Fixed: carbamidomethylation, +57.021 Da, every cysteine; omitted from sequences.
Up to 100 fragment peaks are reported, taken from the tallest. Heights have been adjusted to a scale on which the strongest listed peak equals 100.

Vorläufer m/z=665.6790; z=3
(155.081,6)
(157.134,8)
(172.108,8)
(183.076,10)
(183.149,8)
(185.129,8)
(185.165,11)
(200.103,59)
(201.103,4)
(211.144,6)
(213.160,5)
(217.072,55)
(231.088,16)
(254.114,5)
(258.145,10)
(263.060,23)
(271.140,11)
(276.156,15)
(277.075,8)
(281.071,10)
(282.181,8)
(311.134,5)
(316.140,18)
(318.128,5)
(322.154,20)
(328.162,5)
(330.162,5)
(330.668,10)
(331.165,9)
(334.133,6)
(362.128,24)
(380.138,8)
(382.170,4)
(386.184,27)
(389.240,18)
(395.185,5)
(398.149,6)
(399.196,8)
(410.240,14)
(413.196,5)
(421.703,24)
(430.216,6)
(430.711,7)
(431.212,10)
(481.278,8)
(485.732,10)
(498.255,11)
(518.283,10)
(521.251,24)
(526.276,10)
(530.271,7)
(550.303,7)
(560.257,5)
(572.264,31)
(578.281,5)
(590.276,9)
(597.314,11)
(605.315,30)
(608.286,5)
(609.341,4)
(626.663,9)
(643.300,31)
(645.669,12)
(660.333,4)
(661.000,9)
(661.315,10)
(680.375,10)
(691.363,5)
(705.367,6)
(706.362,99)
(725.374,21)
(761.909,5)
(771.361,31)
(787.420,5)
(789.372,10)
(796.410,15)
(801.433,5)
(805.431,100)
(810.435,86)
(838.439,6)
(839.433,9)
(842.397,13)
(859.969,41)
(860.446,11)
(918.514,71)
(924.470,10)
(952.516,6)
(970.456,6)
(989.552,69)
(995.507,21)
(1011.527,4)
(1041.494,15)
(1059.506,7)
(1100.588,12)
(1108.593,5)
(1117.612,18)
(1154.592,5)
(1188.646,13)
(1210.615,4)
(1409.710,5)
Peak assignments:
258.145  y(2)-H2O
271.140  internal AQA
276.156  y(2)
282.181  internal PLA
318.128  internal TSE
330.668  b(6)-H2O++
389.240  y(3)
395.185  b(7)-H2O++
430.711  b(8)-H2O++
431.212  internal TSEL
518.283  y(4)
550.303  y(10)-H2O++
605.315  y(5)
660.333  b(6)-H2O
706.362  y(6)
787.420  y(7)-H2O
789.372  b(7)-H2O
805.431  y(7)
860.446  b(16)++
918.514  y(8)
989.552  y(9)
1059.506  b(10)-H2O
1100.588  y(10)-NH3
1117.612  y(10)
1188.646  y(11)
Top hit: CHVPLAQ(deam)AQALVTSELEK
Match confidence: less likely
Competing matches: CHVPLAQAQALVTSELEK with an M+1 precursor [less likely]
A deamidated peptide is hard to tell from a heavier isotope of the unmodified one.
Precursor neutral mass: 1994.015 Da

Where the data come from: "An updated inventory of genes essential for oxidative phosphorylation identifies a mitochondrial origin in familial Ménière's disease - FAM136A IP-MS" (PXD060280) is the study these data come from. Sample from Homo sapiens. For digestion, trypsin was used. Tandem mass spectra were obtained on Orbitrap Exploris 480 by means of HCD fragmentation.